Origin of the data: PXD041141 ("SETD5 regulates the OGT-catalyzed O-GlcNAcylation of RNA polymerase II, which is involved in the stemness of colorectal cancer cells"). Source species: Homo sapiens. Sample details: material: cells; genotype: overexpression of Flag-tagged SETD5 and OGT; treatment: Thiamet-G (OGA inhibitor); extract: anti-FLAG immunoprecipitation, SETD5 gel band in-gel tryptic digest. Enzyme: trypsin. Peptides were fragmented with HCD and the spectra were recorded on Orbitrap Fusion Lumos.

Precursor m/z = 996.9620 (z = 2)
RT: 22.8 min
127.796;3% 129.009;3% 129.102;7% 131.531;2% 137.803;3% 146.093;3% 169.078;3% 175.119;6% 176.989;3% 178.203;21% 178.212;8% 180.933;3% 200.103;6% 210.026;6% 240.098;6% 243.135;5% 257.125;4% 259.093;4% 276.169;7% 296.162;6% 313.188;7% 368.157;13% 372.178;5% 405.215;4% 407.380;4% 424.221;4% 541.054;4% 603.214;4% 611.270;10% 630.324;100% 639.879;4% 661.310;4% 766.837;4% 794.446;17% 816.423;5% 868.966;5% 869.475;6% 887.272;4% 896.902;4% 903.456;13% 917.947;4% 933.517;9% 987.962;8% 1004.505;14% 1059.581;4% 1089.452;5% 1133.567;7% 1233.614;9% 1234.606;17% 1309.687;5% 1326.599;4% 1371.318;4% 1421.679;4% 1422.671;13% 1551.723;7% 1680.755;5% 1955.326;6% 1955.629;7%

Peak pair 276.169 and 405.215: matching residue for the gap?
The residue mass of glutamate (E) is 129.043, which matches the gap of 129.046.

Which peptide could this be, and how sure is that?
QALEEGMTQ(deam)TSSVPQETR 98%

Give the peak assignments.
175.119 [y1]; 200.103 [b2]; 243.135 [internal LE]; 259.093 [internal EE]; 276.169 [y2]; 296.162 [b3-NH3]; 313.188 [b3]; 372.178 [internal LEE]; 405.215 [y3]; 424.221 [b4-H2O]; 611.270 [b6-NH3]; 630.324 [y5]; 816.423 [y7]; 903.456 [y8]; 987.962 [parent-H2O++]; 1004.505 [y9]; 1234.606 [y11]; 1422.671 [y13]; 1551.723 [y14]; 1680.755 [y15]

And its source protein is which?
Histone-lysine N-methyltransferase SETD5 (SETD5, Q9C0A6), residues 787 to 804.

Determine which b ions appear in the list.
b2 and b3.